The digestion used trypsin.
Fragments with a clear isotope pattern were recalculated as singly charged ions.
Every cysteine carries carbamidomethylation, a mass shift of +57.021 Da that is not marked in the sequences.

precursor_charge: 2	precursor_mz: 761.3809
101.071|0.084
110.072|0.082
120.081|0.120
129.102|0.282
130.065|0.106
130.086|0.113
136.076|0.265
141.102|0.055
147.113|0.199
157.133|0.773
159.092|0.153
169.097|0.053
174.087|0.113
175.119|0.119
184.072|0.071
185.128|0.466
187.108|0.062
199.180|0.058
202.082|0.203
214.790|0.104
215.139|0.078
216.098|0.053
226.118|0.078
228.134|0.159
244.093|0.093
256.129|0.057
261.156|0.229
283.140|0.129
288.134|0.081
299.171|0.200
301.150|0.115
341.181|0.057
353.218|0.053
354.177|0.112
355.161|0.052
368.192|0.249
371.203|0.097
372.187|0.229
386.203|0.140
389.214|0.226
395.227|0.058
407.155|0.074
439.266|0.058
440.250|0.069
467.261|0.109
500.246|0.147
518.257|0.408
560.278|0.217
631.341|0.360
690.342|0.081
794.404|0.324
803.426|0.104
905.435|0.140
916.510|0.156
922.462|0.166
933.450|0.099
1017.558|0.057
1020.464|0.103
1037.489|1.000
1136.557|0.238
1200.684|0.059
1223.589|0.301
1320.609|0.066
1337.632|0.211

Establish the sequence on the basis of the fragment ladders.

At charge 2+, a precursor m/z of 761.3809 gives a neutral mass of 1520.747 Da.

y-ion ladder, read starting at the C-terminus, from H2O plus a proton (19.018):
y1 147.113: +128.095 = K
y2 261.156: +114.043 = N
y3 389.214: +128.058 = Q
y4 518.257: +129.043 = E
y5 631.341: +113.084 = L/I
y6 794.404: +163.063 = Y
y7 922.462: +128.058 = Q
y8 1037.489: +115.027 = D
y9 1136.557: +99.068 = V
y10 1223.589: +87.032 = S
y11 1337.632: +114.043 = N
The whole peptide (MH+) lies 184.12 above the last y ion, matching a gap consistent with A + L/I

Start at 1.007 (a proton) and follow the b series from the N-terminus:
b2 185.128: +184.121 = a gap consistent with A + L/I
b3 299.171: +114.043 = N
b4 386.203: +87.032 = S

The steps fix <184.121>NSVDQYLEQNK, where a mass stands for residues that they leave open. Mass does not tell L from I, so L stands for either.

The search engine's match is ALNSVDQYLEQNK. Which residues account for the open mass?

AL accounts for the 184.121 gap (calc. 184.121).
Peptide mass: 1520.747 Da (calculated).

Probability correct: 0.99
Marked peaks: 101.071 = imm(Q); 129.102 = y1-H2O; 130.086 = y1-NH3; 136.076 = imm(Y); 147.113 = y1; 157.133 = a2; 169.097 = internal SV-H2O; 174.087 = internal NS-CO; 184.072 = internal NS-H2O; 185.128 = b2; 187.108 = internal SV; 202.082 = internal NS; 216.098 = internal DQ-CO; 228.134 = internal LN; 244.093 = internal DQ; 261.156 = y2; 283.140 = internal NSV-H2O; 299.171 = b3; 301.150 = internal NSV; 368.192 = b4-H2O; 371.203 = y3-H2O; 372.187 = y3-NH3; 386.203 = b4; 389.214 = y3; 407.155 = internal DQY; 467.261 = b5-H2O; 500.246 = y4-H2O; 518.257 = y4; 631.341 = y5; 794.404 = y6; 905.435 = y7-NH3; 922.462 = y7; 1020.464 = y8-NH3; 1037.489 = y8; 1136.557 = y9; 1223.589 = y10; 1320.609 = y11-NH3; 1337.632 = y11